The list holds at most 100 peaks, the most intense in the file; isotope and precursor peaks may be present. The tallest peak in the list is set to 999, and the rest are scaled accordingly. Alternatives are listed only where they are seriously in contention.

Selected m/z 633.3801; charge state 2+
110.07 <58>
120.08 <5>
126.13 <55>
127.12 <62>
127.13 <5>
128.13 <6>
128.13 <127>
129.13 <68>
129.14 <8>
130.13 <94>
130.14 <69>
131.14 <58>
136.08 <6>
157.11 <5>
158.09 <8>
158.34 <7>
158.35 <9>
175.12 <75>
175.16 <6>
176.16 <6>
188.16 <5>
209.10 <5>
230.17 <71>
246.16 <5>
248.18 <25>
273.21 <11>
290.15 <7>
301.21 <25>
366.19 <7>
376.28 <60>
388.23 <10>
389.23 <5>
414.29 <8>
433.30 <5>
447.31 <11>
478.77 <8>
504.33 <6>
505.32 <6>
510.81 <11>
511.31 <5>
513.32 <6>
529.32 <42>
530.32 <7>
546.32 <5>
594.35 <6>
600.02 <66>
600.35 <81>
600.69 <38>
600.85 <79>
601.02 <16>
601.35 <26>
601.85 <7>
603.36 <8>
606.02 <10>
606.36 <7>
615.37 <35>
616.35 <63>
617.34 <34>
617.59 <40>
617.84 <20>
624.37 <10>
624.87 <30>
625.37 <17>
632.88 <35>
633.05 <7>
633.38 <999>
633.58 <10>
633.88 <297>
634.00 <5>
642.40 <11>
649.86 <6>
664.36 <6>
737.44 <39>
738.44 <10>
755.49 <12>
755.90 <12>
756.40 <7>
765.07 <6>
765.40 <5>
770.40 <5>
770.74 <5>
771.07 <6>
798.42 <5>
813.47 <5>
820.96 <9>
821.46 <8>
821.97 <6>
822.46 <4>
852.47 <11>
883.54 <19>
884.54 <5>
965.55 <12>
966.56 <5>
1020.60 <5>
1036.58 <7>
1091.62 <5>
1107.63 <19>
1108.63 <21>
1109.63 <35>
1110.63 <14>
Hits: {"(tmt)-ALDLIQHAR": "very strong"}
Modifications: a TMT 6/10/11-plex tag on the N-terminus | Molecular formula: C53[13C]4H97N16[15N]O15 | Theoretical neutral mass: 1264.7455 Da | Intensity explained: 71% | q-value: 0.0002 | Source protein: 5-methyltetrahydropteroyltriglutamate--homocysteine methyltransferase (metE, A0ABX6NJU3) | Position in protein: 300-308 | Neutral mass: 1264.746 Da | Order not shown by the fragments: none
Assignments: 175.12 is y1, 246.16 is y2, 737.44 is y6, 852.47 is y7, 965.55 is y8, 301.21 is b1, 414.29 is b2, 529.32 is b3, 642.40 is b4, 755.49 is b5, 883.54 is b6, 1020.60 is b7, 510.81 is b7++, 546.32 is b8++, 157.11 is y1-H2O, 158.09 is y1-NH3, 366.19 is y3-NH3, 273.21 is a1, 624.37 is parent-H2O++, 624.87 is parent-NH3++, 633.38 is parent++, 110.07 is imm(H), 230.17 is tag ion, 126.13 is reporter ion, 127.12 is reporter ion, 127.13 is reporter ion, 128.13 is reporter ion, 128.13 is reporter ion, 129.13 is reporter ion, 129.14 is reporter ion, 130.13 is reporter ion, 130.14 is reporter ion, 131.14 is reporter ion, 511.31 is b7++ 13C, 530.32 is b3 13C, 625.37 is parent-NH3++ 13C, 633.88 is parent++ 13C, 738.44 is y6 13C, 884.54 is b6 13C, 966.56 is y8 13C

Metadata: Taxon: Oceanidesulfovibrio marinus. Cleaved with trypsin. Which instrument and fragmentation? Q Exactive Plus and HCD.